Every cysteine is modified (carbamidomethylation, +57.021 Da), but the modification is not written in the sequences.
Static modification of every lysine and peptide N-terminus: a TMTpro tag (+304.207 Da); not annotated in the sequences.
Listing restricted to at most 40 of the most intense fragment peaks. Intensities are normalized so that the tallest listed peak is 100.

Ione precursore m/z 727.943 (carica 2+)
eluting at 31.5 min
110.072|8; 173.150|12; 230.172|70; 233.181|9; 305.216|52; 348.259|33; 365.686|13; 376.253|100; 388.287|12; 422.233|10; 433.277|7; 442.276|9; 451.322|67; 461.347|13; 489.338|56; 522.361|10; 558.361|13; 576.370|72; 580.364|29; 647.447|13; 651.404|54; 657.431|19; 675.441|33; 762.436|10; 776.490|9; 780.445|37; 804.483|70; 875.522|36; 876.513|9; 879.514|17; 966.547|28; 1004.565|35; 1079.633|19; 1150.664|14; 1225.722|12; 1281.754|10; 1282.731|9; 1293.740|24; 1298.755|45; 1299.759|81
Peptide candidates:
- ALSVEAEK (confidence 99%)
Formula: C52[13C]14H113N11[15N]4O20
Calculated mass: 1453.8637 Da
Intensity explained: 69%
Bond coverage: 7 of 7
Protein match: RNA-binding protein Ro60 (RO60, O08848)
Residues: 217-224
Species: Mus musculus
Neutral mass: 1453.871 Da
Residues whose order the peaks leave open: none
What each peak is: [(305.216, "whole tag"), (348.259, "a1"), (376.253, "b1"), (451.322, "y1"), (461.347, "a2"), (489.338, "b2"), (558.361, "b3-H2O"), (576.370, "b3"), (580.364, "y2"), (647.447, "a4"), (651.404, "y3"), (657.431, "b4-H2O"), (675.441, "b4"), (762.436, "y4-H2O"), (776.490, "a5"), (780.445, "y4"), (804.483, "b5"), (875.522, "b6"), (879.514, "y5"), (966.547, "y6"), (1004.565, "b7"), (1079.633, "y7")]

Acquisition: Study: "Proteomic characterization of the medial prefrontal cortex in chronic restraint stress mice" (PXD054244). In terms of species, the sample is from Mus musculus. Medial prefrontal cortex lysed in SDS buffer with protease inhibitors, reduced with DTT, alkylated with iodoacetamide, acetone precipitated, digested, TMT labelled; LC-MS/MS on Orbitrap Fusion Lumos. Experimental condition: material: medial prefrontal cortex. Digestion: trypsin. Spectra from Orbitrap Fusion Lumos.